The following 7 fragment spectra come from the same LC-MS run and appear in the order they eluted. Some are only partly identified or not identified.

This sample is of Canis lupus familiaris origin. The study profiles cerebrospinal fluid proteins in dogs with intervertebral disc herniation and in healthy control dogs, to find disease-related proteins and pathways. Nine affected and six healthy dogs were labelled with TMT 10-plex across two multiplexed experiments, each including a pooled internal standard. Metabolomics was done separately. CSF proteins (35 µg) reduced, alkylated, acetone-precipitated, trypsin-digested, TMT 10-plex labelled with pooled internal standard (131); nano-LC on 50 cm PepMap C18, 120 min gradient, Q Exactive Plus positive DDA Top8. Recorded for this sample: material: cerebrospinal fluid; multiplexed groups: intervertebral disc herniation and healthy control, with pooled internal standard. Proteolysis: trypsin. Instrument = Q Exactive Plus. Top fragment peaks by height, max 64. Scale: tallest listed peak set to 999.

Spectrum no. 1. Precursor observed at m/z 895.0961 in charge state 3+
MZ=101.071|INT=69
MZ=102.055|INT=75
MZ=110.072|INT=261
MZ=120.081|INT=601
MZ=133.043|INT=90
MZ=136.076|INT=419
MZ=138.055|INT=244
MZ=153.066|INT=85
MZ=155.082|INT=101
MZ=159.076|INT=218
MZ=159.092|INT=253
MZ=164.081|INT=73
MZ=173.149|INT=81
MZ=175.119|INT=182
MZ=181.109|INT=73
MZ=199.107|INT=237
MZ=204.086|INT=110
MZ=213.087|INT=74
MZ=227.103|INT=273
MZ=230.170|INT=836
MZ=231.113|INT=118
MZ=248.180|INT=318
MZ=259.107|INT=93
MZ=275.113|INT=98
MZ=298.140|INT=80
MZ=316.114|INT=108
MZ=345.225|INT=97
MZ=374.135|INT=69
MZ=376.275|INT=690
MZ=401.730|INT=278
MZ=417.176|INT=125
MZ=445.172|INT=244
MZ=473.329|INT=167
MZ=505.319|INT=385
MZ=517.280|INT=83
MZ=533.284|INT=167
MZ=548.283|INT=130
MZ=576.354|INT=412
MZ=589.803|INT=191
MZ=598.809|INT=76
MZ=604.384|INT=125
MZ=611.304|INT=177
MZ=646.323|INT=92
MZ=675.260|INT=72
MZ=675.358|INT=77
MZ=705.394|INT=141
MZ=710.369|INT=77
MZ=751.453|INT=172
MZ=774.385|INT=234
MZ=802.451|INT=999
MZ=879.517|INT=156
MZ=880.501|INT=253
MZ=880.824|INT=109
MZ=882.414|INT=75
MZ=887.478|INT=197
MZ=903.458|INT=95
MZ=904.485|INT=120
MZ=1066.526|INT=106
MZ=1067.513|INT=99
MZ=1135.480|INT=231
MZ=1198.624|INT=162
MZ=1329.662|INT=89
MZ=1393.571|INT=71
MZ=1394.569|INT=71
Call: unassigned

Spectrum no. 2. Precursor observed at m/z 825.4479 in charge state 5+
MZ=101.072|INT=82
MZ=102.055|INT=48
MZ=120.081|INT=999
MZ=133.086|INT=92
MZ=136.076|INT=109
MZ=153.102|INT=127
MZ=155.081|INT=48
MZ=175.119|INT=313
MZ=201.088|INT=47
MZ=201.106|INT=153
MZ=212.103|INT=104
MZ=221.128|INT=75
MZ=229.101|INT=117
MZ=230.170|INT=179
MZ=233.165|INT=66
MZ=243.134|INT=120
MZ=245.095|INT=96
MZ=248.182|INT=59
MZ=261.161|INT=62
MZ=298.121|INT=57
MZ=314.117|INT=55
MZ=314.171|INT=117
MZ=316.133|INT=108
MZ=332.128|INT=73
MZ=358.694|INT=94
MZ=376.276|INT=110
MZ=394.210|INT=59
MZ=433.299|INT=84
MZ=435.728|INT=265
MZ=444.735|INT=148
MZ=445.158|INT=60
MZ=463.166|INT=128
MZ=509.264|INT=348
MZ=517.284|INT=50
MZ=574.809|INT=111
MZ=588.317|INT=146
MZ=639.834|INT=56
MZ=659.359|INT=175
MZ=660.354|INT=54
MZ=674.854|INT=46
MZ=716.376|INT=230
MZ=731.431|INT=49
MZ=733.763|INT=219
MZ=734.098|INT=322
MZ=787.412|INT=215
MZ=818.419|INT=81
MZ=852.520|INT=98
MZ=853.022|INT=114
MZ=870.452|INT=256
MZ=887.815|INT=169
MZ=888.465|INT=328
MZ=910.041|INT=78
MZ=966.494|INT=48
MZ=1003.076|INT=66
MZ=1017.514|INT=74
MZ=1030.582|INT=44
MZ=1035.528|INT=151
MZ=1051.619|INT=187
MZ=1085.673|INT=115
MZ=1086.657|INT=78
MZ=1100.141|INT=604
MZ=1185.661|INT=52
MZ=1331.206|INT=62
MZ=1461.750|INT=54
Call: [+229.1629]-GTEAAGATFLEAIPMSM[+15.9949]PPSVDFNK[+229.1629]PFLIIIVDR at M+1
How sure: tentative, 45%
Competing matches: [+229.1629]-GTEAAGATFLEAIPM[+15.9949]SMPPSVDFNK[+229.1629]PFLIIIVDR at M+1 (tentative, 40%); [+229.1629]-GTEAAGATFLEAIP[+15.9949]MSMPPSVDFNK[+229.1629]PFLIIIVDR at M+1 (doubtful, 5%)
Too few site-determining ions to place the modification firmly.
What each peak is for the leading candidate: 102.055 E immonium, 120.081 F immonium, 175.119 y1, 201.088 int EA, 201.106 int PM-CO, 229.101 int PM, 230.170 tag ion, 233.165 int FL-CO, 243.134 int LE, 245.095 int M[+15.9949]P, 261.161 int FL, 298.121 int PMS-H2O, 314.117 int SM[+15.9949]P-H2O, 314.171 int LEA, 316.133 int PMS, 332.128 int SM[+15.9949]P, 463.166 int PMSM[+15.9949], 517.284 b3, 588.317 b4, 659.359 b5, 716.376 b6, 733.763 y17^3, 734.098 y17^3 isotope, 787.412 b7, 852.520 y12^2, 853.022 y12^2 isotope, 870.452 b8-H2O, 887.815 y21^3, 888.465 b8, 910.041 y13^2, 1003.076 y15^2, 1017.514 b9-H2O, 1035.528 b9, 1051.619 y16^2, 1085.673 y9, 1100.141 y17^2, 1331.206 y21^2, 1461.750 b13

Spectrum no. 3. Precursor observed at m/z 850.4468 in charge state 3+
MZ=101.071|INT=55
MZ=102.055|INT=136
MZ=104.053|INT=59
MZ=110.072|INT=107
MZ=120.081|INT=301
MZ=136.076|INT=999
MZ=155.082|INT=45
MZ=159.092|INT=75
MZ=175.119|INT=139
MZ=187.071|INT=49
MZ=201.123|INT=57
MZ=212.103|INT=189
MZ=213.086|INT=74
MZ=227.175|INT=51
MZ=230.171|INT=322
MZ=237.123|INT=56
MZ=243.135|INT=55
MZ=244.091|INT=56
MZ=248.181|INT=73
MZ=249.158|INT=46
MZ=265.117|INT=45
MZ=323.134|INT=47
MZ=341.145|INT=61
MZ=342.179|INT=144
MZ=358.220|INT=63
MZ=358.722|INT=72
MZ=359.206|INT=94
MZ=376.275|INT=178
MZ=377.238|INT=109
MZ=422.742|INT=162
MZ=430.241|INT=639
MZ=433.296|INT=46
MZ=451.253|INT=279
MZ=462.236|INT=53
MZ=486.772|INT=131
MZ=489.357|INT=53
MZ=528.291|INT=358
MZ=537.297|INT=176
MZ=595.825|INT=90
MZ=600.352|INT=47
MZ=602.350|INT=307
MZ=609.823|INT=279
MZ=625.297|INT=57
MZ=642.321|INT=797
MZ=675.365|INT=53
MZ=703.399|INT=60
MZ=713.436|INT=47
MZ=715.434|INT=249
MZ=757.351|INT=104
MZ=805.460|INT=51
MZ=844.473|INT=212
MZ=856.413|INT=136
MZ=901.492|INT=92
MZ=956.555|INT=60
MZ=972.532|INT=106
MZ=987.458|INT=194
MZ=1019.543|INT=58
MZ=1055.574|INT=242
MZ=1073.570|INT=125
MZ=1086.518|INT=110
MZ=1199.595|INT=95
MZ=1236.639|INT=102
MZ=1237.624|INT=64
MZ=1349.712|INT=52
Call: [+229.1629]-FPGALEGATYILVMVDPDAPSR at M+1
How sure: confident, 99%
What each peak is: 102.055 E immonium, 104.053 M immonium, 120.081 F immonium, 136.076 Y immonium, 155.082 int PG, 175.119 y1, 187.071 int EG, 213.086 int DP, 227.175 int IL, 230.171 tag ion, 237.123 int TY-CO, 243.135 int LE, 265.117 int TY, 342.179 y3-NH3, 359.206 y3, 377.238 b1, 430.241 y4, 602.350 b4, 625.297 y6-NH3, 642.321 y6, 715.434 b5, 757.351 y7, 844.473 b6, 856.413 y8, 901.492 b7, 972.532 b8, 987.458 y9, 1055.574 b9-H2O, 1073.570 b9, 1086.518 y10, 1199.595 y11, 1236.639 b10, 1349.712 b11

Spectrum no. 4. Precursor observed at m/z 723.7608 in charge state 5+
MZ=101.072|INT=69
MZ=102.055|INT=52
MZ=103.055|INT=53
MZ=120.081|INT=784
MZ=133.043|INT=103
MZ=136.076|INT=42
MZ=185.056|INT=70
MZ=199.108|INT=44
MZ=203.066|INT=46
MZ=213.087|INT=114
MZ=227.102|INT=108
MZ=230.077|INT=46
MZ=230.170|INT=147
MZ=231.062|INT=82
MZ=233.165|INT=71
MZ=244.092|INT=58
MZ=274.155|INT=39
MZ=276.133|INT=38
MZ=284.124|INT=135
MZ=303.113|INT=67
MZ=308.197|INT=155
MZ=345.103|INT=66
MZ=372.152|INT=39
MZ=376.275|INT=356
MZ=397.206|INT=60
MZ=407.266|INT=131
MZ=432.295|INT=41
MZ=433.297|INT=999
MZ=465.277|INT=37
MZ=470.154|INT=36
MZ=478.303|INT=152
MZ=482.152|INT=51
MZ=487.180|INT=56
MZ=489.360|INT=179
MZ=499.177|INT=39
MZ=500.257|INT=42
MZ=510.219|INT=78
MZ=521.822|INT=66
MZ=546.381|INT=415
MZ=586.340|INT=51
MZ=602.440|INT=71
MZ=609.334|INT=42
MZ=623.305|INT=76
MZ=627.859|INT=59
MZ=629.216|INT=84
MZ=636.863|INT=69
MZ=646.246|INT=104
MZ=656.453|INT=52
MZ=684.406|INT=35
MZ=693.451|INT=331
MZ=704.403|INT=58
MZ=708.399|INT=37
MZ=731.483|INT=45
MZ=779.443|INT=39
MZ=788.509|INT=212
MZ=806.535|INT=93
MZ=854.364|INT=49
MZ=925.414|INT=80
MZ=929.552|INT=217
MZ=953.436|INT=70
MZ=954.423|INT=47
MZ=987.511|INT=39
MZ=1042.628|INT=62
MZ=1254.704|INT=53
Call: DDNPGFPPLVAPEPDALC[+57.0215]AAFQDNEQLFLGK[+229.1629]
How sure: fairly confident, 90%
What each peak is: 101.072 Q immonium, 102.055 E immonium, 120.081 F immonium, 133.043 C(cam) immonium, 199.108 int PE-CO, 203.066 a2, 213.087 int PD, 227.102 int PE, 230.077 int DN, 230.170 tag ion, 231.062 b2, 244.092 int QD, 276.133 int FQ, 284.124 int PDA, 303.113 int C[+57.0215]AA, 308.197 int PPL, 345.103 b3, 372.152 int NEQ, 376.275 y1, 397.206 int VAPE, 407.266 int PPLV, 433.297 y2, 478.303 int PPLVA, 482.152 b5-NH3, 487.180 int QDNE, 499.177 b5, 510.219 int PEPDA, 546.381 y3, 623.305 int PEPDAL, 629.216 b6-NH3, 646.246 b6, 693.451 y4, 806.535 y5, 953.436 b9

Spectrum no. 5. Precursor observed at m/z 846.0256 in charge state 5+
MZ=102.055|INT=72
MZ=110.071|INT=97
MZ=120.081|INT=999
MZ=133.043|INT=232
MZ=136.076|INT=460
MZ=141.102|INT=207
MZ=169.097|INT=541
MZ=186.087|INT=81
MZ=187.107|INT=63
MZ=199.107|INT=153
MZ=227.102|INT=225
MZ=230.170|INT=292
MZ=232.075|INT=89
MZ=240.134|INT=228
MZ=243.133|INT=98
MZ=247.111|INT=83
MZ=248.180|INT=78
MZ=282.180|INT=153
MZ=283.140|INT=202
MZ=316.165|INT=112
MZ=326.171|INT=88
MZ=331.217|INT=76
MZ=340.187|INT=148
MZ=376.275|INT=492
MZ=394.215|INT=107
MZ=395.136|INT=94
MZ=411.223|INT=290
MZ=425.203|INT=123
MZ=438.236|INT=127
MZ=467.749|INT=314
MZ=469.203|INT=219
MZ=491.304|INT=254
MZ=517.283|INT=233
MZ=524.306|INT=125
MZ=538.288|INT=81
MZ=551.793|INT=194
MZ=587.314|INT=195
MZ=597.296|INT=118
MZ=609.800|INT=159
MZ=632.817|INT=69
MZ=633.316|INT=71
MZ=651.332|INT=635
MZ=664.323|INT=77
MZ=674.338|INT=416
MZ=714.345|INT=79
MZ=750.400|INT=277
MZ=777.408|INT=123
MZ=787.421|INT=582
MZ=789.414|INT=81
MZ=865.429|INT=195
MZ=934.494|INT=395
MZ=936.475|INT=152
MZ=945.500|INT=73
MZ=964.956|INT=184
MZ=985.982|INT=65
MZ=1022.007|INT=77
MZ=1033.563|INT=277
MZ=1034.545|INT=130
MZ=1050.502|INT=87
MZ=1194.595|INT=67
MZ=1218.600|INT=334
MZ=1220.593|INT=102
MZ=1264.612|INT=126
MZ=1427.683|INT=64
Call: [+229.1629]-TPMDIFVC[+57.0215]AYFMPAAPTPELPAIELPANADVC[+57.0215]DK[+229.1629] at M+3
How sure: fairly confident, 90%
What each peak is: 102.055 E immonium, 120.081 F immonium, 133.043 C(cam) immonium, 136.076 Y immonium, 141.102 int PA-CO, 169.097 int PA, 186.087 int AN, 199.107 int PT, 227.102 int PE, 230.170 tag ion, 232.075 int C[+57.0215]A, 240.134 int PAA, 243.133 int EL, 282.180 int LPA, 283.140 int PAN, 326.171 y3^2, 331.217 b1, 340.187 int PEL, 376.275 y1, 395.136 int C[+57.0215]AY, 411.223 int ELPA, 425.203 int PTPE, 438.236 int PAAPT, 469.203 int PANAD, 491.304 y2, 524.306 int PAIEL, 538.288 int PTPEL, 609.800 y9^2, 633.316 y3-H2O, 651.332 y3, 674.338 b4, 750.400 y4, 787.421 b5, 865.429 y5, 934.494 b6, 936.475 y6, 1033.563 b7, 1050.502 y7, 1218.600 y9, 1264.612 b9, 1427.683 b10

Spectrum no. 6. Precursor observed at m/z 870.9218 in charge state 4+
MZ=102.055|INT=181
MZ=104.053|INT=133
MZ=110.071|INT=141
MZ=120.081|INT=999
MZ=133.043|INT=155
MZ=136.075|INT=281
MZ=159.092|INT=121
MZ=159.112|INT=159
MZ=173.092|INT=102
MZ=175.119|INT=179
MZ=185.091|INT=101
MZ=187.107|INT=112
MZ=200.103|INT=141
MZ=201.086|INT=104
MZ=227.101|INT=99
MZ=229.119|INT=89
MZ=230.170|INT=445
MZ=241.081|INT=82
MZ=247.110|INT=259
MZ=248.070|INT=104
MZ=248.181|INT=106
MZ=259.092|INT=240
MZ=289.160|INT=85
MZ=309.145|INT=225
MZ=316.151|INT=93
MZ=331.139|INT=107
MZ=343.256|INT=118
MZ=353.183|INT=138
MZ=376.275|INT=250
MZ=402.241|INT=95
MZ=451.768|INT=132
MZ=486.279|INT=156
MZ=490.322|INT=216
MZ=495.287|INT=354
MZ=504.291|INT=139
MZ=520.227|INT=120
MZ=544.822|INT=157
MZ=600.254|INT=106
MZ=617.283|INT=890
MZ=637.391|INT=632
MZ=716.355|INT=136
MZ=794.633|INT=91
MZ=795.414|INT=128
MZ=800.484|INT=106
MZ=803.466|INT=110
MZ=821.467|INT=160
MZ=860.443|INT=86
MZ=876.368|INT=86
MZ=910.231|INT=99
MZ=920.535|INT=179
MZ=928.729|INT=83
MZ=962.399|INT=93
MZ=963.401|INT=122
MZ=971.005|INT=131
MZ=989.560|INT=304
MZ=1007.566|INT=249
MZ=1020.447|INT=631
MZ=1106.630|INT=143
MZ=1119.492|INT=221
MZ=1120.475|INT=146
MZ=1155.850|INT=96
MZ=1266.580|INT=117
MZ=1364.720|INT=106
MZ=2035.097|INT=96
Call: [+229.1629]-IFFPSVSVEEATAEMAQFFVGSC[+57.0215]VPC[+57.0215]ANR at M+1
How sure: confident, 98%
What each peak is: 102.055 E immonium, 104.053 M immonium, 120.081 F immonium, 133.043 C(cam) immonium, 159.112 int SV-CO, 173.092 int AT, 175.119 y1, 185.091 int PS, 187.107 int SV, 200.103 int AQ, 201.086 int EA, 229.119 int VE, 230.170 tag ion, 241.081 int EE-H2O, 248.070 int SC[+57.0215], 259.092 int EE, 289.160 y2, 309.145 y5^2, 316.151 int SVE, 331.139 int MAQ, 343.256 b1, 490.322 b2, 520.227 y4, 600.254 y5-NH3, 617.283 y5, 637.391 b3, 716.355 y6, 803.466 b5-H2O, 821.467 b5, 876.368 y7, 920.535 b6, 963.401 y8, 989.560 b7-H2O, 1007.566 b7, 1020.447 y9, 1106.630 b8, 1119.492 y10, 1266.580 y11, 1364.720 b10

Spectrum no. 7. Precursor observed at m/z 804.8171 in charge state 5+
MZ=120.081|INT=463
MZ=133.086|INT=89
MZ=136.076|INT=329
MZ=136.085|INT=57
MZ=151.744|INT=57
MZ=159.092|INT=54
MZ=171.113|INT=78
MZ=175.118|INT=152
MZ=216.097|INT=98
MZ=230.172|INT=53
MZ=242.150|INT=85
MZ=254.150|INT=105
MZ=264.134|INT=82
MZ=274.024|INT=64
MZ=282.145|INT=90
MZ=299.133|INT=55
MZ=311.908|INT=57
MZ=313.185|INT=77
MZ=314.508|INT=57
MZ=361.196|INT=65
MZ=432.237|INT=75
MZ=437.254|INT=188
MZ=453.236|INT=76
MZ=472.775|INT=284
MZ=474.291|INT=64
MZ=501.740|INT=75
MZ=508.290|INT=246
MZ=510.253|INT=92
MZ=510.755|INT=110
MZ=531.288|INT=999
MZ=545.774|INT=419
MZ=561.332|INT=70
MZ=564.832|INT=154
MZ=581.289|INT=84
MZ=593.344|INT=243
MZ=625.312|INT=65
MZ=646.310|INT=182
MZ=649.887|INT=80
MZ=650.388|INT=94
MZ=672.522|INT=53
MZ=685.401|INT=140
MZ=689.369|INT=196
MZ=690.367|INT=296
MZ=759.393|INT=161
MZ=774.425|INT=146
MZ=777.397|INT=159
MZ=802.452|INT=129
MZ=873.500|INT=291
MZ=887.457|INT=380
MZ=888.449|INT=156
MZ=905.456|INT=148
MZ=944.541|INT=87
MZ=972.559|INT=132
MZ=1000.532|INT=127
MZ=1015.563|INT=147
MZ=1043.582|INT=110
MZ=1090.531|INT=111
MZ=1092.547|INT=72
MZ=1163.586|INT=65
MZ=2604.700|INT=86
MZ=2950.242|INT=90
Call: [+229.1629]-MLSESQNAASGTILSPTTLFGTLASFYLGALDPTASR at M+2
How sure: fairly confident, 90%
What each peak is: 120.081 F immonium, 136.076 Y immonium, 171.113 int LG, 175.118 y1, 216.097 int SQ, 242.150 int LGA, 474.291 b2, 531.288 y5, 561.332 b3, 646.310 y6, 690.367 b4, 759.393 y7, 777.397 b5, 887.457 y9, 905.456 b6, 1000.532 y10, 1090.531 b8, 1092.547 y21-H2O^2, 1163.586 y11